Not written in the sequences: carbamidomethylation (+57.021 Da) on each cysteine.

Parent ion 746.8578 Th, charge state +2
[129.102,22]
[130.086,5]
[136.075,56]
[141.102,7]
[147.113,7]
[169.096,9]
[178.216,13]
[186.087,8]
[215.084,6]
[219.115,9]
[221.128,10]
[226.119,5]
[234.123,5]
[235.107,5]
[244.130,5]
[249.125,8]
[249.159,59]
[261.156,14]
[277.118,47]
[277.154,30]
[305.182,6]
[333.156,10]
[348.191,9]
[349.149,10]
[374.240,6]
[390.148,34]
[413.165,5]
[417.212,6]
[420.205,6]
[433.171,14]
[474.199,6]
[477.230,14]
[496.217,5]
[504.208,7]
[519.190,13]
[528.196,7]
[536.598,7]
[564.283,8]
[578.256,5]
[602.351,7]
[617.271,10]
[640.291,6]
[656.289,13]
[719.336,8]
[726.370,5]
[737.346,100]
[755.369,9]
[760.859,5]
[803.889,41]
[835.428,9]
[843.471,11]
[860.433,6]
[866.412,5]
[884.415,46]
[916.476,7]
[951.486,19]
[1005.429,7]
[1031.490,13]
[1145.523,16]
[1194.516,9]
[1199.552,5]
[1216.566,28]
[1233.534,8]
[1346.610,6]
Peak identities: 129.102 [y1-H2O] | 130.086 [y1-NH3] | 136.075 [Imm-Y] | 147.113 [y1] | 186.087 [int AN] | 235.107 [int YA] | 249.159 [a2] | 277.154 [b2] | 305.182 [y3] | 333.156 [int ANF] | 348.191 [b3] | 349.149 [int YAN] | 420.205 [y4] | 433.171 [int PYGD] | 477.230 [y5] | 496.217 [int YANF] | 504.208 [int PYGDA] | 640.291 [y6] | 719.336 [y7-H2O] | 737.346 [y7] | 866.412 [y8-H2O] | 884.415 [y8] | 1031.490 [y9] | 1145.523 [y10] | 1216.566 [y11] | 1346.610 [b12]
First choice: IYANFFPYGDASK
Reliability: 0.99
PTMs: none | Share of listed intensity explained: 55% | Backbone bonds with an ion: 10 of 12 | Neutral mass: 1491.701 Da | Stretches of unproven order: I1-Y2, A11-S12

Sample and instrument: The sample comes from Homo sapiens. The sample: material: retinal pigment epithelium, organelle-enriched fraction; clinical group: no AMD (Minnesota Grading System stage 1). Digestion enzyme: trypsin. Source instrument: Orbitrap Fusion Lumos.